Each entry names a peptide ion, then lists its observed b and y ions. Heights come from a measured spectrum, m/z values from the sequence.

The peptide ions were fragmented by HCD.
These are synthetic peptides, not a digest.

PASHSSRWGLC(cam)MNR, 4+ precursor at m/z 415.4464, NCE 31
169.097 13 b2
175.119 36 y1
197.098 19 b4(2+)
256.129 3 b3
289.162 33 y2
290.620 5 y4(2+)
322.823 11 b9(3+)
362.180 4 b7(2+)
393.188 8 b4
420.202 66 y3
468.552 36 y11(3+)
483.731 52 b9(2+)
497.563 14 y12(3+)
521.242 21 y13(3+)
540.273 22 b10(2+)
546.763 5 y8(2+)
580.233 56 y4
590.279 28 y9(2+)
620.288 5 b11(2+)
633.795 100 y10(2+)
693.317 5 y5
702.325 14 y11(2+)
745.841 2 y12(2+)
750.339 7 y6
936.418 5 y7
966.454 7 b9

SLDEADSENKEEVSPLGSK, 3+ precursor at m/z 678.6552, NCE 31
147.113 7 y1
201.123 55 b2
234.145 10 y2
251.155 2 y5(2+)
291.166 28 y3
316.150 25 b3
404.250 5 y4
445.193 5 b4
501.303 44 y5
516.230 2 b5
537.295 3 y10(2+)
588.335 37 y6
594.317 6 y11(2+)
631.257 1 b6
687.404 16 y7
702.354 25 y13(2+)
759.868 23 y14(2+)
795.386 35 y15(2+)
816.446 14 y8
859.908 23 y16(2+)
917.421 100 y17(2+)
945.489 18 y9
973.963 1 y18(2+)
1073.584 5 y10
1089.469 2 b10
1187.627 7 y11
1218.512 2 b11
1316.669 2 y12
1347.555 1 b12
1403.701 2 y13
1518.728 1 y14

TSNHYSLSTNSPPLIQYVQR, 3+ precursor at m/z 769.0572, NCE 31
175.119 8 y1
189.087 2 b2
303.130 1 b3
303.178 6 y2
402.246 6 y3
440.189 8 b4
508.798 15 y8(2+)
557.324 100 y9(2+)
565.309 15 y4
596.765 8 b11(2+)
603.252 13 b5
645.291 2 b12(2+)
690.284 9 b6
693.368 26 y5
803.368 16 b7
806.452 27 y6
890.400 10 b8
919.536 13 y7
991.448 2 b9
1016.589 74 y8
1105.491 5 b10
1113.641 41 y9
1192.523 14 b11
1200.674 7 y10

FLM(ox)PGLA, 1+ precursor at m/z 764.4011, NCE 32
203.139 9 y2
260.160 7 y3
261.160 37 b2
357.213 100 y4
408.195 43 b3
504.249 11 y5
562.269 5 b5
675.353 5 b6

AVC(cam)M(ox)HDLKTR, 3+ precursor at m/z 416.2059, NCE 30
171.113 16 b2
175.119 22 y1
259.176 18 y4(2+)
276.167 18 y2
316.690 2 y5(2+)
385.219 49 y6(2+)
404.262 19 y3
458.737 20 y7(2+)
517.346 24 y4
538.752 100 y8(2+)
588.287 20 y9(2+)
632.373 31 y5
730.265 3 b6
769.432 32 y6
916.467 2 y7

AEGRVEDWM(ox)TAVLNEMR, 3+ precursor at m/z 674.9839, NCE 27
175.119 10 y1
201.087 7 b2
306.159 11 y2
331.668 2 y5(2+)
381.202 4 y6(2+)
435.202 6 y3
467.245 3 y8(2+)
472.217 12 b8(2+)
513.278 3 b5
540.762 6 y9(2+)
545.735 27 b9(2+)
549.245 42 y4
596.259 21 b10(2+)
631.777 25 b11(2+)
633.802 2 y10(2+)
642.321 9 b6
662.329 92 y5
681.311 12 b12(2+)
757.348 24 b7
761.397 100 y6
832.435 40 y7
911.932 9 y15(2+)
933.482 57 y8
943.427 37 b8
1080.518 4 y9
1090.462 11 b9
1262.547 7 b11

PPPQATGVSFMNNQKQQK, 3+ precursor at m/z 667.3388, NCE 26
147.113 9 y1
195.113 9 b2
649.330 18 b7
748.399 9 b8
790.896 18 y14(2+)
835.431 9 b9
863.422 9 b16(2+)
887.469 18 y7
903.452 100 y16(2+)
951.978 27 y17(2+)
982.499 9 b10

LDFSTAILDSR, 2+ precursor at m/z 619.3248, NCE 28
175.119 4 y1
229.118 100 b2
262.151 83 y2
302.177 2 y5(2+)
376.187 33 b3
377.178 43 y3
388.219 4 y7(2+)
431.735 1 y8(2+)
463.219 12 b4
490.262 81 y4
505.269 11 y9(2+)
564.266 4 b5
603.346 88 y5
635.304 16 b6
674.383 89 y6
748.388 6 b7
775.431 78 y7
862.463 85 y8
1009.531 57 y9
1124.558 25 y10

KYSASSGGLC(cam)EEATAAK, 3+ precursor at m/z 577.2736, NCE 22
147.113 9 y1
218.150 11 y2
289.187 13 y3
292.166 3 b2
295.661 2 y6(2+)
341.164 3 b7(2+)
360.182 6 y7(2+)
369.674 13 b8(2+)
379.198 2 b3
390.235 17 y4
426.217 23 b9(2+)
440.197 100 y8(2+)
450.235 7 b4
461.272 28 y5
496.740 19 y9(2+)
506.232 19 b10(2+)
525.250 11 y10(2+)
537.267 6 b5
553.761 6 y11(2+)
570.753 12 b11(2+)
590.314 45 y6
597.277 5 y12(2+)
624.299 5 b6
635.274 12 b12(2+)
640.793 2 y13(2+)
670.793 5 b13(2+)
676.312 1 y14(2+)
681.320 8 b7
719.357 90 y7
719.828 2 y15(2+)
721.317 6 b14(2+)
738.342 97 b8
756.835 2 b15(2+)
792.354 4 b16(2+)
851.426 70 b9
879.388 94 y8
992.472 2 y9
1011.456 9 b10
1049.493 2 y10
1140.499 3 b11